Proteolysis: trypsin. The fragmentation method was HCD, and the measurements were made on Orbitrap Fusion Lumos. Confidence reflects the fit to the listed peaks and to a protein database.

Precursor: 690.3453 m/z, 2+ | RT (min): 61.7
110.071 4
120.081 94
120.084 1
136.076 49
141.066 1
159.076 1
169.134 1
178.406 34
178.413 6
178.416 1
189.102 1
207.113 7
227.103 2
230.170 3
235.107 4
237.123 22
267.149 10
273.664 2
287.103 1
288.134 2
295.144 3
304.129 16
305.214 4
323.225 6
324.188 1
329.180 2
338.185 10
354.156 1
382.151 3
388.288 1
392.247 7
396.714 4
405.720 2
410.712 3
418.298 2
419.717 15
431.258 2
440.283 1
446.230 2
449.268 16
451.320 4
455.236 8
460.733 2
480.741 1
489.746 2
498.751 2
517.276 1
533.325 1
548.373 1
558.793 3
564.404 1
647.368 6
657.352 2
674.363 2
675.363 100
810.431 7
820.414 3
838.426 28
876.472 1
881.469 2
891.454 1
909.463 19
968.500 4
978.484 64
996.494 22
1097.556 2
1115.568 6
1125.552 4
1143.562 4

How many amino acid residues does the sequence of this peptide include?
10 amino acid residues.

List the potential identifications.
{"[TMTpro]-SGPEYASFFA": 0.99}

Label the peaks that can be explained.
237.123 → y2
392.247 → b1
449.268 → b2
675.363 → b4
838.426 → b5
909.463 → b6
996.494 → b7
1143.562 → b8
431.258 → b2-H2O
657.352 → b4-H2O
820.414 → b5-H2O
891.454 → b6-H2O
978.484 → b7-H2O
1125.552 → b8-H2O
647.368 → a4
810.431 → a5
881.469 → a6
968.500 → a7
1115.568 → a8
141.066 → internal AS-H2O
159.076 → internal AS
207.113 → internal YA-CO
227.103 → internal PE
235.107 → internal YA
267.149 → internal FF-CO
295.144 → internal FF
120.081 → imm(F)
136.076 → imm(Y)
305.214 → whole tag